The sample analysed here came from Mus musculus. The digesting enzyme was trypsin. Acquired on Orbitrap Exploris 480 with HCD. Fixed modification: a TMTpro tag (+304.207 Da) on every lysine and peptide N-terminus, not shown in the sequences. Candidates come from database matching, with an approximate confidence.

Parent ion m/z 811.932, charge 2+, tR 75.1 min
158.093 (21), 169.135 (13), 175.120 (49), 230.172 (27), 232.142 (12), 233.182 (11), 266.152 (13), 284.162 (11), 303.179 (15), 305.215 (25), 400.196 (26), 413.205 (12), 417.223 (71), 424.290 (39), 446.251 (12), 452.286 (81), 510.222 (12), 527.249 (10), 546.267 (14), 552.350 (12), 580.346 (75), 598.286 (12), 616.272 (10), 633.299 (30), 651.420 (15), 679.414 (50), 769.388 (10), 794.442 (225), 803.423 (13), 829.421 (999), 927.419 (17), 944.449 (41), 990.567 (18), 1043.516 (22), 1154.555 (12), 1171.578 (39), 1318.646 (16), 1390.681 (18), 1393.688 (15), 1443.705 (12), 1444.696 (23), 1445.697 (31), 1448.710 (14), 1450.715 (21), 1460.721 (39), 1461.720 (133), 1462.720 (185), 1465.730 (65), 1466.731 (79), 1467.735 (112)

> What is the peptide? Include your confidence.
FQVDPVSENAGR (prob. 99%)

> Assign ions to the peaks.
158.09 [y1-NH3], 175.12 [y1], 232.14 [y2], 266.15 [PVS-H2O internal], 284.16 [PVS internal], 303.18 [y3], 305.22 [intact tag], 400.20 [y4-NH3], 413.21 [PVSE internal], 417.22 [y4], 424.29 [a1], 452.29 [b1], 527.25 [PVSEN internal], 546.27 [y5], 552.35 [a2], 580.35 [b2], 598.29 [PVSENA internal], 616.27 [y6-NH3], 633.30 [y6], 651.42 [a3], 679.41 [b3], 794.44 [b4], 803.42 [precursor-NH3 2+], 829.42 [y8], 927.42 [y9-NH3], 944.45 [y9], 990.57 [b6], 1043.52 [y10], 1154.56 [y11-NH3], 1171.58 [y11]